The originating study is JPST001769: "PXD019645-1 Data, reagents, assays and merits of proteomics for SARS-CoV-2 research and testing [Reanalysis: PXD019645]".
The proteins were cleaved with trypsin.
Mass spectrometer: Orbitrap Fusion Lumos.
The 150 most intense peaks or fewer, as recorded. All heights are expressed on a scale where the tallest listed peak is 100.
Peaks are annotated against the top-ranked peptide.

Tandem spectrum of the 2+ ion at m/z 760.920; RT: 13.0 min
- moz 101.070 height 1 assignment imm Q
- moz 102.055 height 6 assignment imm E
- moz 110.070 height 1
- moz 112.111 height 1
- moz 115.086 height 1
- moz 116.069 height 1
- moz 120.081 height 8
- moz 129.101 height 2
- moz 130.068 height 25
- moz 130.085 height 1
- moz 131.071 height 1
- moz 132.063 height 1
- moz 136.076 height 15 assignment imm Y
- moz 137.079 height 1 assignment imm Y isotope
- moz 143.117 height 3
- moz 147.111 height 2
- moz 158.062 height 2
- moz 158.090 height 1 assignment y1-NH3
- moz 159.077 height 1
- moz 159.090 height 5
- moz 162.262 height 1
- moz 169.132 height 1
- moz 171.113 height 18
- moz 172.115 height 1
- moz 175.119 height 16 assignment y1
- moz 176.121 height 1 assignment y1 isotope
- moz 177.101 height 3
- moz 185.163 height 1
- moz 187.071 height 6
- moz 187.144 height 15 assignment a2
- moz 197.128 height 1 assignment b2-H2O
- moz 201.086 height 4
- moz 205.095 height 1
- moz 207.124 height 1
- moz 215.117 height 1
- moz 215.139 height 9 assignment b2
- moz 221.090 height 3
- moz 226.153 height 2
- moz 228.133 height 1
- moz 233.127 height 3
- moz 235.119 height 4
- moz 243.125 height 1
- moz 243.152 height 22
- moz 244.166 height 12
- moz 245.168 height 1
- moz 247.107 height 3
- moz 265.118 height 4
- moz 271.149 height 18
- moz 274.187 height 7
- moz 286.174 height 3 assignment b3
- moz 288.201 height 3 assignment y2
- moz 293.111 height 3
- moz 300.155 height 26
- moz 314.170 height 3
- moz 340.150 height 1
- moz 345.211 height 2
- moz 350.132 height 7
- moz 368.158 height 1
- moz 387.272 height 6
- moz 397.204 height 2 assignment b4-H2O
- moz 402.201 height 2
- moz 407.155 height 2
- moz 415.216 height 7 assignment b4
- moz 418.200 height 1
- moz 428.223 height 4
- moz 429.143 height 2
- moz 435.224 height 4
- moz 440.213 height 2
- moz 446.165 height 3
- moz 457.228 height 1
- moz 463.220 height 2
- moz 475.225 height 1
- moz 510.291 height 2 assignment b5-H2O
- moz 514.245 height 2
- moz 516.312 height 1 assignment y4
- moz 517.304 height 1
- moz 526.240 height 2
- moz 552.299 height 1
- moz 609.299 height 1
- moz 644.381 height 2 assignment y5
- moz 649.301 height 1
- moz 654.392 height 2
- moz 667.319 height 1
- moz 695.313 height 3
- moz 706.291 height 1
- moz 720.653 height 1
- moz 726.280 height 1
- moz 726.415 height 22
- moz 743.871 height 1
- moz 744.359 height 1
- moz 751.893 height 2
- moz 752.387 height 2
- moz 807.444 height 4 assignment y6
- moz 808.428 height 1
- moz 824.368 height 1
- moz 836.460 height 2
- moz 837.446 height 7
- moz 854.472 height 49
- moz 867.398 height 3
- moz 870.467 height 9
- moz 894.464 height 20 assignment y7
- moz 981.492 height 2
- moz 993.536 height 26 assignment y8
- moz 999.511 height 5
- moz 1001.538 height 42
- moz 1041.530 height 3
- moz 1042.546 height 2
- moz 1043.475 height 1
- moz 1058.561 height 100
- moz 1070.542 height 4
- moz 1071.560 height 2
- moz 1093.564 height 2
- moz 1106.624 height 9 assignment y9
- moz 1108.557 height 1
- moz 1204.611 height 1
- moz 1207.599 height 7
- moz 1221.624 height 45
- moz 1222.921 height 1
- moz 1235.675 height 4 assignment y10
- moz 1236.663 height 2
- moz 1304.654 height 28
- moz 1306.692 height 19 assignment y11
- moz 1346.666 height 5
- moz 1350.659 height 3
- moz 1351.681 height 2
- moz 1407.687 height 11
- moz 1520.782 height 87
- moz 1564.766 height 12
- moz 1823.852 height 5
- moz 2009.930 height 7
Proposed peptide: TIAEIVSYQVELR
Certainty: secure
Modified residues: none
Calculated monoisotopic mass: 1519.8246 Da
Bonds covered: 10 of 12
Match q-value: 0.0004
Measured neutral mass: 1519.825 Da